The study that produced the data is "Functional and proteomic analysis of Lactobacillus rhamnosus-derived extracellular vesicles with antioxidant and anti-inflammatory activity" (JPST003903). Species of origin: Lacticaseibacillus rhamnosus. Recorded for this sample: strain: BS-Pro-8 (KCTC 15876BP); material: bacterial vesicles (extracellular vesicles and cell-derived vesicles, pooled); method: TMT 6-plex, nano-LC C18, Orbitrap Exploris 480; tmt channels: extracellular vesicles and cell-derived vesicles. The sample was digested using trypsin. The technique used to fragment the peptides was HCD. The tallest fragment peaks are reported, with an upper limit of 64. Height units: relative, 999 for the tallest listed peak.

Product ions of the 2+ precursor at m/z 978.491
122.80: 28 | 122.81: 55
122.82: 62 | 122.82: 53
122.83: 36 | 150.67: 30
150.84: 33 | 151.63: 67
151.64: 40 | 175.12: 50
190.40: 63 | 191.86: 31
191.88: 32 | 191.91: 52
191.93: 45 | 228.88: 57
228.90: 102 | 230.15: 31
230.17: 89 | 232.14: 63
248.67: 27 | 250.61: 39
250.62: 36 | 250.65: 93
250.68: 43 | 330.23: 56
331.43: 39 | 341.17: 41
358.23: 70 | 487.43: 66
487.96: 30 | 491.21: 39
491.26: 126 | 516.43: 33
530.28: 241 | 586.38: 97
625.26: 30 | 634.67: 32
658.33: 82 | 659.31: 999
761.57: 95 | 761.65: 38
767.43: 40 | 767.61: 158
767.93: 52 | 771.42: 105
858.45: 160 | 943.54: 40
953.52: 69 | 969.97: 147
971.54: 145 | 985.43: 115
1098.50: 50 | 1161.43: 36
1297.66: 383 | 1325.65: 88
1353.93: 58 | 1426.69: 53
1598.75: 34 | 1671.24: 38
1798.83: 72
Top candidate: [+229.1629]-QGDQISLPNDPSNEGR (very high, 99%)
PTMs: a TMT 6/10/11-plex tag on the N-terminus
Calculated mass: 1954.9547 Da
Share of listed intensity explained: 56%
Backbone bonds with an ion: 9 of 15
Measured neutral mass: 1954.967 Da
Order taken from the database: G2-D3, P8-D10, P11-E14
Identified fragments:
122.80: 28 "unknown" | 122.81: 55 "unknown"
122.82: 62 "unknown" | 122.82: 53 "unknown"
122.83: 36 "unknown" | 150.67: 30 "unknown"
150.84: 33 "unknown" | 151.63: 67 "unknown"
151.64: 40 "unknown" | 175.12: 50 "y(1)"
190.40: 63 "unknown" | 191.86: 31 "unknown"
191.88: 32 "unknown" | 191.91: 52 "unknown"
191.93: 45 "unknown" | 228.88: 57 "unknown"
228.90: 102 "unknown" | 230.15: 31 "unknown"
230.17: 89 "intact tag" | 232.14: 63 "y(2)"
248.67: 27 "unknown" | 250.61: 39 "unknown"
250.62: 36 "unknown" | 250.65: 93 "unknown"
250.68: 43 "unknown" | 330.23: 56 "a(1)"
331.43: 39 "unknown" | 341.17: 41 "unknown"
358.23: 70 "b(1)" | 487.43: 66 "unknown"
487.96: 30 "unknown" | 491.21: 39 "unknown"
491.26: 126 "unknown" | 516.43: 33 "unknown"
530.28: 241 "b(3)" | 586.38: 97 "unknown"
625.26: 30 "internal-PNDPSN" | 634.67: 32 "unknown"
658.33: 82 "b(4)" | 659.31: 999 "y(6)"
761.57: 95 "unknown" | 761.65: 38 "unknown"
767.43: 40 "unknown" | 767.61: 158 "unknown"
767.93: 52 "unknown" | 771.42: 105 "b(5)"
858.45: 160 "b(6)" | 943.54: 40 "a(7)"
953.52: 69 "b(7)-H2O" | 969.97: 147 "precursor-NH3++"
971.54: 145 "b(7)" | 985.43: 115 "y(9)"
1098.50: 50 "unknown" | 1161.43: 36 "unknown"
1297.66: 383 "b(10)" | 1325.65: 88 "unknown"
1353.93: 58 "unknown" | 1426.69: 53 "y(13)"
1598.75: 34 "y(15)" | 1671.24: 38 "unknown"
1798.83: 72 "unknown"